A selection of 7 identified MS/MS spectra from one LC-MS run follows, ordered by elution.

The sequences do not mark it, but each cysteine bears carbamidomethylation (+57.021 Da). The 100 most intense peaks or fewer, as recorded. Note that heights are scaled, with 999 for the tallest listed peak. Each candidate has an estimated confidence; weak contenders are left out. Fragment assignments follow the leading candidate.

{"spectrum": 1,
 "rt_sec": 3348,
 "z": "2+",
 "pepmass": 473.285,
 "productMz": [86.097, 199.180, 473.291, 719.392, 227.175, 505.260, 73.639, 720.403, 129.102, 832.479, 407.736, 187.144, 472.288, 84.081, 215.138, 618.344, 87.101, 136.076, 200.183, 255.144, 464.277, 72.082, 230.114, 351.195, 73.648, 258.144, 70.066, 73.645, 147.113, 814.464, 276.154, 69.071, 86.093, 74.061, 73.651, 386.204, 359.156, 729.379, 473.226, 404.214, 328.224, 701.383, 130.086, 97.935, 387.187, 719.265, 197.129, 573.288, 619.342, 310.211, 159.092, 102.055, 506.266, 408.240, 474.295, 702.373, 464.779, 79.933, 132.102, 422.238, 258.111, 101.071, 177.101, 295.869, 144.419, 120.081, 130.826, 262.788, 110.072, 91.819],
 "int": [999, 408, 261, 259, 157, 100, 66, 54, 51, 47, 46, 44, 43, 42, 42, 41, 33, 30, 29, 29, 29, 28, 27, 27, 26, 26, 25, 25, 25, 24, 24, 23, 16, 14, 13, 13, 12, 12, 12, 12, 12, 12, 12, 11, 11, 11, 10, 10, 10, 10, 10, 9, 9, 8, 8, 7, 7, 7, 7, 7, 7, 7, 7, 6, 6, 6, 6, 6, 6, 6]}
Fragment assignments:
86.10 → L/I immonium
199.18 → a(2)
719.39 → y(6)
227.18 → b(2)
505.26 → y(4)
129.10 → y(1)-18
832.48 → y(7)
407.74 → y(7)-18^2+
187.14 → int(LT-28)
84.08 → K-17 immonium
215.14 → int(LT)
618.34 → y(5)
87.10 → L/I immonium iso1
200.18 → a(2) iso1
464.28 → prec-18^2+
230.11 → int(TQ)
351.20 → y(6)-18^2+
258.14 → y(2)-18
147.11 → y(1)
814.46 → y(7)-18
276.15 → y(2)
74.06 → T immonium
386.20 → y(3)-18
359.16 → int(TQE)
404.21 → y(3)
328.22 → b(3)
701.38 → y(6)-18
130.09 → y(1)-17
387.19 → y(3)-17
197.13 → int(LT-18)
619.34 → y(5) iso1
310.21 → b(3)-18
102.06 → E immonium
506.27 → y(4) iso1
408.24 → y(7)-18^2+ iso1
702.37 → y(6)-17
464.78 → prec-18^2+ iso1
101.07 → Q immonium
Peptide candidates:
- ILTLTQEK	99%
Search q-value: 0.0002
From protein: Pyruvate kinase (NEMVEDRAFT_v1g157664, A7RER9)
Protein positions: 522-529

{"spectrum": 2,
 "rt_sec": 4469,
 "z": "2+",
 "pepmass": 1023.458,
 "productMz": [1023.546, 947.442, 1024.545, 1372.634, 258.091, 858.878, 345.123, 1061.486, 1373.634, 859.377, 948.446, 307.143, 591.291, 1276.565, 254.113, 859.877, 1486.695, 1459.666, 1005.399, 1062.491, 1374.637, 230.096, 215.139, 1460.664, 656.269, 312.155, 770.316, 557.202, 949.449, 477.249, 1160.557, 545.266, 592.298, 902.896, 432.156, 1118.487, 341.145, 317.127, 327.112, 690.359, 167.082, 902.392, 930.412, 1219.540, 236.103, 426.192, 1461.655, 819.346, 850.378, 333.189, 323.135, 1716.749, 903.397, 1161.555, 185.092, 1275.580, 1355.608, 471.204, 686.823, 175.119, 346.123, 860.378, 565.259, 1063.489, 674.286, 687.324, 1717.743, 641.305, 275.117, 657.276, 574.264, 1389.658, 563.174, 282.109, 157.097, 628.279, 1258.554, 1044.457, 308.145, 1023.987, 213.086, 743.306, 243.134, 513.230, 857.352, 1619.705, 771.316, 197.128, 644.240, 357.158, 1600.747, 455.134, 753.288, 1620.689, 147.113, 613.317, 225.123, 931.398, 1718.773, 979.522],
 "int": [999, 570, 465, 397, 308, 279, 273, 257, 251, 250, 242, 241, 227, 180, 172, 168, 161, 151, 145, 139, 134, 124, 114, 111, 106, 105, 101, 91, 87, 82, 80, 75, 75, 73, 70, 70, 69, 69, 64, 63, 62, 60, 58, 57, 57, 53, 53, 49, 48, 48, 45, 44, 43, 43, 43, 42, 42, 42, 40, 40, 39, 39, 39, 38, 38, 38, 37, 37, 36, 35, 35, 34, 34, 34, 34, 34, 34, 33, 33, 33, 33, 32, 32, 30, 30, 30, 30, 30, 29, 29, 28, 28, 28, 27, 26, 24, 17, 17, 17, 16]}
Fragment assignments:
947.44 → y(8)
1372.63 → y(12)
258.09 → int(PC)
858.88 → y(15)^2+
345.12 → int(SPC)
1061.49 → y(9)
1373.63 → y(12) iso1
859.38 → y(15)^2+ iso1
948.45 → y(8) iso1
307.14 → y(2)
591.29 → y(5)
859.88 → y(15)^2+ iso2
1459.67 → y(13)
1062.49 → y(9) iso1
1374.64 → y(12) iso2
230.10 → int(PC-28)
215.14 → a(2)
1460.66 → y(13) iso1
656.27 → b(6)-18
312.16 → b(3)-18
557.20 → int(PCSPD)
949.45 → y(8) iso2
477.25 → y(4)
1160.56 → y(10)
592.30 → y(5) iso1
902.90 → y(16)^2+ iso1
432.16 → int(SPCS)
327.11 → int(SPC-18)
690.36 → y(6)
167.08 → int(SP-18)
902.39 → y(16)^2+
930.41 → y(8)-17
1461.66 → y(13) iso2
1716.75 → y(15)
903.40 → y(16)^2+ iso2
1161.56 → y(10) iso1
185.09 → int(SP)
1275.58 → y(11)
1355.61 → y(12)-17
471.20 → int(VNPC)
686.82 → y(12)^2+
346.12 → int(SPC) iso1
860.38 → y(15)^2+ iso3
1063.49 → y(9) iso2
674.29 → b(6)
687.32 → y(12)^2+ iso1
1717.74 → y(15) iso1
641.31 → int(PCVNGI)
657.28 → b(6)-18 iso1
574.26 → y(5)-17
157.10 → int(SP-28)
1258.55 → y(11)-17
1044.46 → y(9)-17
308.15 → y(2) iso1
213.09 → int(PD)
243.13 → b(2)
1619.71 → y(14)
357.16 → int(PCV)
147.11 → y(1)
225.12 → b(2)-18
Peptide candidates:
- EISPCSPDVNPCVNGICK	99%
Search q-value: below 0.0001

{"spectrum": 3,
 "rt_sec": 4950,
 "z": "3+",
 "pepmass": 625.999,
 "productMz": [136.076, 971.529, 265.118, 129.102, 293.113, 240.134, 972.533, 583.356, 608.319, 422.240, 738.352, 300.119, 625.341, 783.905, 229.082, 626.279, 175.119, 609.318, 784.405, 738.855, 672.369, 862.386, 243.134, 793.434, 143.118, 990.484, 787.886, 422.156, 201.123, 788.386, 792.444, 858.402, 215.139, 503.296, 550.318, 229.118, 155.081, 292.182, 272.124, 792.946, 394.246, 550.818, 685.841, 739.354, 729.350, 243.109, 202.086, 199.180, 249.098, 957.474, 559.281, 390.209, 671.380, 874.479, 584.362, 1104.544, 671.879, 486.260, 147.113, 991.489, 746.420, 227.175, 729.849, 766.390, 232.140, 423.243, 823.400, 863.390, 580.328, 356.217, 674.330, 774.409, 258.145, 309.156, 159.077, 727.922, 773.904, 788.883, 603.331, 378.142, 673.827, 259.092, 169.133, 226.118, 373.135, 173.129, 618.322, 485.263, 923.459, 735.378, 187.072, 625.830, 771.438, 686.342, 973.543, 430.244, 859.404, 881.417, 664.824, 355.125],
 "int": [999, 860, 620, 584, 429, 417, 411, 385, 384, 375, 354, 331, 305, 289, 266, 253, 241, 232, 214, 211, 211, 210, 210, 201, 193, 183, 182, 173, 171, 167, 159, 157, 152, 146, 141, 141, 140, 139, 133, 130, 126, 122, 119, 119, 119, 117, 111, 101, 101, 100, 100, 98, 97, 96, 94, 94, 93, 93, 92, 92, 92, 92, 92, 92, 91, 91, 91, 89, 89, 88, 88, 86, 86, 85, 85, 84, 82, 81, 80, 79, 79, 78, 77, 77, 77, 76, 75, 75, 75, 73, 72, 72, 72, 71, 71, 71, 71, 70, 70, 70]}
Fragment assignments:
136.08 → Y immonium
971.53 → y(9)
265.12 → a(2)
293.11 → b(2)
972.53 → y(9) iso1
583.36 → y(5)
175.12 → y(1)
422.16 → b(3)
792.44 → y(14)^2+
550.32 → y(10)^2+
292.18 → y(5)^2+
792.95 → y(14)^2+ iso1
550.82 → y(10)^2+ iso1
671.38 → y(12)^2+
874.48 → y(8)
584.36 → y(5) iso1
671.88 → y(12)^2+ iso1
746.42 → y(6)
356.22 → int(ELL)
727.92 → y(13)^2+
226.12 → int(PGA)
485.26 → int(EELL)
973.54 → y(9) iso2
Peptide candidates:
- YEELLEKPGAYPTLPR	99%
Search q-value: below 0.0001
From protein: Actin interacting protein 3-like C-terminal domain-containing protein (NEMVEDRAFT_v1g240865, A7RUX7)
Protein positions: 161-176

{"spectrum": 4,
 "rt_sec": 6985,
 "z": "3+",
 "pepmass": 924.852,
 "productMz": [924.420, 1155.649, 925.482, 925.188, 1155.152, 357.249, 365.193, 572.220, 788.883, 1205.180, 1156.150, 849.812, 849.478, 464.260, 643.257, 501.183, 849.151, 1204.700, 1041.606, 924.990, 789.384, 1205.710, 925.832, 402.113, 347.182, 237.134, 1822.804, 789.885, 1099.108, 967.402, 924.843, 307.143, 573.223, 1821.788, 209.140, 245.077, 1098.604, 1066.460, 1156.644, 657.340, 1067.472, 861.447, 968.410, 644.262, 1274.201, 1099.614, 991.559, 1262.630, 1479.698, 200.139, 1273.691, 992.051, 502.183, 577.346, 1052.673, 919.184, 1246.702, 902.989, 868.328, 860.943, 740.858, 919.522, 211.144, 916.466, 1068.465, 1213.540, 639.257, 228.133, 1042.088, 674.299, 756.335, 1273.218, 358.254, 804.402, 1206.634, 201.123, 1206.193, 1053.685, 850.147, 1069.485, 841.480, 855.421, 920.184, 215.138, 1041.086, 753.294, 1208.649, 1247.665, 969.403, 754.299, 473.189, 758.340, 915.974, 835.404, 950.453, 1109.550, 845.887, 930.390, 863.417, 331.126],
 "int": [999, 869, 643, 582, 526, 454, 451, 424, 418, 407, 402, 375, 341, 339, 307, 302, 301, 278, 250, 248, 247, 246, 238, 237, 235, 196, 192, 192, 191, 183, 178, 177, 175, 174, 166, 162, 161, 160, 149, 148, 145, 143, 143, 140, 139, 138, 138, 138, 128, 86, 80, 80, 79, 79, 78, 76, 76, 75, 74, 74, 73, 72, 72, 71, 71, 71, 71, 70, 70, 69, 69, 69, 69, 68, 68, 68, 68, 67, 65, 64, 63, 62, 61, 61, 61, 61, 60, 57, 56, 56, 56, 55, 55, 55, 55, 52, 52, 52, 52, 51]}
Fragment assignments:
1155.65 → y(21)^2+ iso1
1155.15 → y(21)^2+
357.25 → y(3)
365.19 → b(3)
1156.15 → y(21)^2+ iso2
464.26 → b(4)
1204.70 → y(22)^2+
347.18 → b(3)-18
1099.11 → y(20)^2+ iso1
1098.60 → y(20)^2+
1156.64 → y(21)^2+ iso3
861.45 → b(8)-17
1099.61 → y(20)^2+ iso2
991.56 → y(18)^2+
200.14 → a(2)
577.35 → b(5)
1052.67 → y(10)
919.18 → prec-17^3+
860.94 → b(15)^2+
919.52 → prec-17^3+ iso1
228.13 → b(2)
1273.22 → y(23)^2+
358.25 → y(3) iso1
804.40 → b(14)^2+
1053.69 → y(10) iso1
1041.09 → y(19)^2+
1208.65 → b(22)^2+
Peptide candidates:
- NLHVLDVSGNRLECLPLTIGTLPLK	90%
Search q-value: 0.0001
From protein: PDZ domain-containing protein (NEMVEDRAFT_v1g10117, A7SS78)
Protein positions: 306-330

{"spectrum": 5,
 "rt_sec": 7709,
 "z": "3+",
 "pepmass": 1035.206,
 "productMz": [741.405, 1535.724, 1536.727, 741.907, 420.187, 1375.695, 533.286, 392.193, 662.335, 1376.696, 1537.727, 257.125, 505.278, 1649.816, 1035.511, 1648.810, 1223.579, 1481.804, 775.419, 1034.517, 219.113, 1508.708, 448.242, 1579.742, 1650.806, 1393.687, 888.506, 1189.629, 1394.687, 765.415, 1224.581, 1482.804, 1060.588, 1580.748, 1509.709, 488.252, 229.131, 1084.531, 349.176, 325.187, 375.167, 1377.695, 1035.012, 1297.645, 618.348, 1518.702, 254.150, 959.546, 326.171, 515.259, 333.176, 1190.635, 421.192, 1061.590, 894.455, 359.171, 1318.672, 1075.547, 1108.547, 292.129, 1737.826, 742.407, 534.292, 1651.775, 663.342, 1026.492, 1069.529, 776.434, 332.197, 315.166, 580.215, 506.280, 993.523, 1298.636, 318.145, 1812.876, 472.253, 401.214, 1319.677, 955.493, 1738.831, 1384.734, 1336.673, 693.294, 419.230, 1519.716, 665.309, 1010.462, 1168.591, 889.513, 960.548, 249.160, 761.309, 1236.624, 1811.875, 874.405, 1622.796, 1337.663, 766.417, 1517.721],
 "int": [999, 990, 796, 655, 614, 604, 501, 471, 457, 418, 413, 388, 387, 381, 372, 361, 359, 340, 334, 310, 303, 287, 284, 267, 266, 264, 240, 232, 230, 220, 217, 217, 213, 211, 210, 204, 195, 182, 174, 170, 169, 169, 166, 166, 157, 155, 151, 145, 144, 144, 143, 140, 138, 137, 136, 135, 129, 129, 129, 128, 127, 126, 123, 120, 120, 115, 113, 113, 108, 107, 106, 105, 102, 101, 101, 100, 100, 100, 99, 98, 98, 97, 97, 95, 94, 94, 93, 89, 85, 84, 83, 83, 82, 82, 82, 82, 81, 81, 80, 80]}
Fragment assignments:
741.41 → y(13)^2+
741.91 → y(13)^2+ iso1
1481.80 → y(13)
1482.80 → y(13) iso1
1297.65 → b(12)
1075.55 → y(9)
742.41 → y(13)^2+ iso2
1069.53 → b(10)
1384.73 → y(12)
1168.59 → b(11)
1622.80 → b(15)
Peptide candidates:
- VNPPSLENFAVEPVEPPLVCEQGEILVK	90%
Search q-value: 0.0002
From protein: 15-oxoprostaglandin 13-reductase (NEMVEDRAFT_v1g165928, A7S3A7)
Protein positions: 18-45
Probable co-eluting peptide: AFLSAADGIDDVEFGIVSDK (2+), giving b(2) 219.11, b(3) 332.20, b(4) 419.23, y(4) 448.24, y(6) 618.35, y(7) 765.42, y(8) 894.46, y(9) 993.52, y(10) 1108.55, y(11) 1223.58, y(13) 1393.69, y(14) 1508.71, y(15) 1579.74, y(17) 1737.83

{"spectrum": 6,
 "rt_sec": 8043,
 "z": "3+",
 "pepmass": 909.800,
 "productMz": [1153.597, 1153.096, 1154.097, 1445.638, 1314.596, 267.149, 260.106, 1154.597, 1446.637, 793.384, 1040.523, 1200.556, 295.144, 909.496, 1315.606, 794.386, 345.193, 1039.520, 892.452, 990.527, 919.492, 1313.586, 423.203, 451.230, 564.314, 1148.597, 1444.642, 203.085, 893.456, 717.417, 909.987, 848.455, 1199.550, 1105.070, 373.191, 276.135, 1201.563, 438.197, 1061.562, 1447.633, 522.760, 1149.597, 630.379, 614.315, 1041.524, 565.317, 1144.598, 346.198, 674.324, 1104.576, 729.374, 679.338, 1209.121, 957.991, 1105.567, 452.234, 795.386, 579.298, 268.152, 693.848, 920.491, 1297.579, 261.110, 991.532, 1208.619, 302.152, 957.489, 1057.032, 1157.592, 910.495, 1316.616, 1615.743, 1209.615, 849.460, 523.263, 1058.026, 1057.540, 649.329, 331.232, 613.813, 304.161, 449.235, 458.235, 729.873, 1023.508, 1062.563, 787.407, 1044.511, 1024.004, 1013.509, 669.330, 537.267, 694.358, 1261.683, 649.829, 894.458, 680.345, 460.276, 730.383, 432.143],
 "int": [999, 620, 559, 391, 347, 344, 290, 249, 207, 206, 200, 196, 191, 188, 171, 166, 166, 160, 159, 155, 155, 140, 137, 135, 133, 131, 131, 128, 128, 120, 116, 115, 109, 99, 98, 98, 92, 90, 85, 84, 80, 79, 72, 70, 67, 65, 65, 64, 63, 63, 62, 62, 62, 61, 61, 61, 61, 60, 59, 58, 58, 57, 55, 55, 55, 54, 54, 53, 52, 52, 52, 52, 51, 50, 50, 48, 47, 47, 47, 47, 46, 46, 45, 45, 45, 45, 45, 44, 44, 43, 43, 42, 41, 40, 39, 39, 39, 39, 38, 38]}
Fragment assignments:
1153.60 → y(22)^2+ iso1
1153.10 → y(22)^2+
1154.10 → y(22)^2+ iso2
267.15 → a(2)
1154.60 → y(22)^2+ iso3
295.14 → b(2)
990.53 → y(10)
919.49 → y(9)
423.20 → b(3)
1148.60 → y(12)
717.42 → y(7)
848.46 → y(8)
1105.07 → y(21)^2+ iso1
438.20 → int(PPQD)
1061.56 → y(11)
1149.60 → y(12) iso1
630.38 → y(6)
674.32 → int(PPQDVH)
1104.58 → y(21)^2+
1209.12 → y(23)-17^2+ iso1
1105.57 → y(21)^2+ iso2
268.15 → a(2) iso1
920.49 → y(9) iso1
991.53 → y(10) iso1
1208.62 → y(23)-17^2+
1209.62 → y(23)-17^2+ iso2
849.46 → y(8) iso1
331.23 → y(3)
1062.56 → y(11) iso1
669.33 → b(11)^2+
537.27 → int(PPQDV)
1261.68 → y(13)
460.28 → y(4)
Peptide candidates:
- FFQPPQDVHLQELSAAAMSGLEALK	99%
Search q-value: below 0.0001
From protein: Tudor domain-containing protein (NEMVEDRAFT_v1g246510, A7SP53)
Protein positions: 658-682
Probable co-eluting peptide: AMGIMNCFVNDIFER (2+), giving b(2) 203.09, b(3) 260.11, y(2) 304.16, b(4) 373.19, y(3) 451.23, y(4) 564.31, y(5) 679.34, y(6) 793.38, y(7) 892.45, y(8) 1039.52, y(9) 1199.55, y(10) 1313.59, y(11) 1444.64

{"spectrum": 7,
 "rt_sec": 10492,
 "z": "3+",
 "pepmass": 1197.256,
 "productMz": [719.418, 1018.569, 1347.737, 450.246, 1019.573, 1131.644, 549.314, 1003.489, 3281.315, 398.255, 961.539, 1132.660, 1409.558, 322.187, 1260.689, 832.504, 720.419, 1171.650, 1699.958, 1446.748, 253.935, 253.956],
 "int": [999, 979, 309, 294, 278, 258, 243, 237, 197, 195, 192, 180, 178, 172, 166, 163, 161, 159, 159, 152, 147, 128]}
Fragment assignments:
719.42 → y(6)
1018.57 → y(9)
1347.74 → y(12)
450.25 → y(3)
1019.57 → y(9) iso1
1131.64 → y(10)
549.31 → y(4)
1003.49 → b(9)
961.54 → y(8)
322.19 → y(2)
1260.69 → y(11)
832.50 → y(7)
720.42 → y(6) iso1
Peptide candidates:
- SEEMTLAQIFLQSEAAYACVSELGELGLVQFR	90%
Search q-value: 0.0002
From protein: V-type proton ATPase subunit a (NEMVEDRAFT_v1g234753, A7S1B9)
Protein positions: 7-38

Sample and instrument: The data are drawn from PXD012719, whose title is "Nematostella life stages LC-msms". Sample species: Nematostella vectensis. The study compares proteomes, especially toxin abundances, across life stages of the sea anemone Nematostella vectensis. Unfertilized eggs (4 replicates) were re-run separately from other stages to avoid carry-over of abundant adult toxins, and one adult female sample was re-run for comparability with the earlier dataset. The peptides come from proteins digested with trypsin. Fragmentation by HCD; spectra measured on Q Exactive.